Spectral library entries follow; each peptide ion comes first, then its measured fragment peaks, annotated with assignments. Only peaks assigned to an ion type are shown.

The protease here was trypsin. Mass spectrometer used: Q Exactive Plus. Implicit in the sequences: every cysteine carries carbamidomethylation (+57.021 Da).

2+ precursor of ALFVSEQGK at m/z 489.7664
72.081	8	Imm-V
84.081	4	Imm-K-NH3
86.097	100	Imm-L/I
101.071	4	Imm-Q
102.055	5	Imm-E
120.081	82	Imm-F
129.102	13	y1-H2O
147.113	3	y1
157.133	93	a2
185.128	40	b2
204.134	9	y2
217.081	3	internal SE
219.149	32	internal FV-CO
247.143	12	internal FV
314.183	10	b3-H2O
315.165	12	y3-NH3
332.193	23	b3
345.142	3	internal SEQ
443.224	3	y4-H2O
461.233	4	y4
548.266	81	y5
647.335	40	b6
794.403	44	y7
Est. probability: 99%